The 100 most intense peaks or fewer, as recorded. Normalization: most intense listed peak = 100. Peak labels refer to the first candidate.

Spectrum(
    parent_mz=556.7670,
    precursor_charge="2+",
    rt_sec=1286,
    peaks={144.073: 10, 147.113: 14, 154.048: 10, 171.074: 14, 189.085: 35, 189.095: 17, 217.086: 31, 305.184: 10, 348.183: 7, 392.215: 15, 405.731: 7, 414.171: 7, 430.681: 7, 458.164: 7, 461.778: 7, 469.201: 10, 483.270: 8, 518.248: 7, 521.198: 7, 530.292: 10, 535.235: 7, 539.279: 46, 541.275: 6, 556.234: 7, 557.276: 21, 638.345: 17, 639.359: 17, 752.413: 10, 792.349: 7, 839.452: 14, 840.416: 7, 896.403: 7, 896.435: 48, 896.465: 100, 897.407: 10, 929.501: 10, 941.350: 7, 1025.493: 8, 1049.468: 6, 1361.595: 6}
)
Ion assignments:
* 147.113 = y1
* 305.184 = y3
* 392.215 = y4
* 539.279 = y5
* 638.345 = y6
* 896.435 = y9
* 1025.493 = y10
* 217.086 = b2
* 189.085 = a2
Interpretation: SEGSNVFSGTK, probability 99%
Modifications: none; Elemental formula: C46H73N13O19; Precursor mass error: +4.4 ppm; Share of listed intensity explained: 37%; Backbone bonds with an ion: 7 of 10; Observed mass: 1111.519 Da; Stretches of unproven order: G3-N5, G9-T10

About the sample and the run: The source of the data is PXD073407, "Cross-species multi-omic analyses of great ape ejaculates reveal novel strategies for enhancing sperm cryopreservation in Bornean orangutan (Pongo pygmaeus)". The study's record names Pan troglodytes and Pongo pygmaeus. Conditions of this sample: material: sperm cells. For digestion, trypsin was used. The spectra were recorded on Orbitrap Fusion.